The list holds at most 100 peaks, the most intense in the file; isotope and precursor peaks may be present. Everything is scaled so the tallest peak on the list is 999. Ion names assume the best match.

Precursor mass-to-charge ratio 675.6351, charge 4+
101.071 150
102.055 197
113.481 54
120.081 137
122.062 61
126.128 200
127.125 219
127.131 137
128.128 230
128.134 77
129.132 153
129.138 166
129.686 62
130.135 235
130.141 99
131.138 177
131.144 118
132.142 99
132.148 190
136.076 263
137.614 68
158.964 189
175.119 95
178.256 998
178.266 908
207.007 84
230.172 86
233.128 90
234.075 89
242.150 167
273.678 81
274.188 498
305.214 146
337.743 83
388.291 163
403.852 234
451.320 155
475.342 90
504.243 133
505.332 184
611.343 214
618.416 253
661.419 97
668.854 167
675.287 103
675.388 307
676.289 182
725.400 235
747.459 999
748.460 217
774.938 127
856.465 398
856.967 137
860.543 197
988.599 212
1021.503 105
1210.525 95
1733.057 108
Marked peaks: 175.119: y1 +R | 274.188: y2 +V | 504.243: y4 +DD | 611.343: y8 2+ | 668.854: y9 2+ +D | 725.400: y10 2+ +L | 774.938: y11 2+ +V | 856.465: y12 2+ +Y | 505.332: b2 +[TMTpro]-TV | 618.416: b3 +L | 747.459: b4 +E | 860.543: b5 +L | 988.599: b6 +Q | 242.150: internal LQ | 661.419: internal LDK[TMTpro] | 101.071: Q immonium | 102.055: E immonium | 136.076: Y immonium | 305.214: tag ion | 126.128: reporter | 127.125: reporter | 127.131: reporter | 128.128: reporter | 128.134: reporter | 129.132: reporter | 129.138: reporter | 130.135: reporter | 130.141: reporter | 131.138: reporter | 131.144: reporter | 132.142: reporter | 132.148: reporter | 748.460: b4 isotope | 856.967: y12 2+ isotope
Sequence: [TMTpro]-TVLELQYVLDK[TMTpro]LGDDDVR
Estimated probability: 0.99
Share of listed intensity explained: 61%
Bonds covered: 12 of 17
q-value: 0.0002
Measured neutral mass: 2698.511 Da

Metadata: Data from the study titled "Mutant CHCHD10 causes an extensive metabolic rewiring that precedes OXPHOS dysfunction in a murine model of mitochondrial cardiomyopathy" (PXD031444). In terms of species, the sample is from Mus musculus. Recorded for this sample: material: heart. The digest was prepared with trypsin. Acquisition: HCD on Orbitrap Fusion Lumos.